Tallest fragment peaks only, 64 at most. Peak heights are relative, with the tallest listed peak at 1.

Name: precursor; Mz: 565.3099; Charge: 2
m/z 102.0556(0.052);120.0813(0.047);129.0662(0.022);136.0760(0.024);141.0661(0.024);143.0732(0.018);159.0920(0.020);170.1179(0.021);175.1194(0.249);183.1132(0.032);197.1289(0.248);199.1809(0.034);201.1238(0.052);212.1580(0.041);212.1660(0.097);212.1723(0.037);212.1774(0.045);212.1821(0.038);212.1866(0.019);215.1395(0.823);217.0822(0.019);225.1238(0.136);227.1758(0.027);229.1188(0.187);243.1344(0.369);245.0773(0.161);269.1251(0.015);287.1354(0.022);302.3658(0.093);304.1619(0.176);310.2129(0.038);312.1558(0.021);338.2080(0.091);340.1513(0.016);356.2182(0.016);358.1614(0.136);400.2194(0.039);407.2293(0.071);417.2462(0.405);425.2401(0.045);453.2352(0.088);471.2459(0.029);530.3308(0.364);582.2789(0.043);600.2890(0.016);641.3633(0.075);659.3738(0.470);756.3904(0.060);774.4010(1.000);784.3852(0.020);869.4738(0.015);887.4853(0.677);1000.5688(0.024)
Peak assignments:
175.1194,y1 +R
304.1619,y2 +E
417.2462,y3 +L
530.3308,y4 +I
659.3738,y5 +E
774.4010,y6 +D
887.4853,y7 +L
1000.5688,y8 +L
243.1344,b2 +EL
356.2182,b3 +L
471.2459,b4 +D
600.2890,b5 +E
287.1354,y2-NH3
400.2194,y3-NH3
641.3633,y5-H2O
756.3904,y6-H2O
869.4738,y7-H2O
225.1238,b2-H2O
338.2080,b3-H2O
453.2352,b4-H2O
582.2789,b5-H2O
102.0556,a1
215.1395,a2
199.1809,internal-LL-CO
201.1238,internal-LD-CO
217.0822,internal-DE-CO
227.1758,internal-LL
229.1188,internal-LD
245.0773,internal-DE
340.1513,internal-LDE-H2O
358.1614,internal-LDE
Matches:
1. ELLDEILER (prob. 99%)
Modifications: none; Elemental formula: C49H84N12O18; Matched intensity: 85%; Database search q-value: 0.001; Protein's organism: Legionella pneumophila; Measured neutral mass: 1128.605 Da; Order taken from the database: none

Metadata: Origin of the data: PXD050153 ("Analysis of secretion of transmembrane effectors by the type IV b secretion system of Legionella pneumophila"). The specimen is from Legionella pneumophila. The proteins had been digested by trypsin. Spectra from Q Exactive, fragmentation method HCD.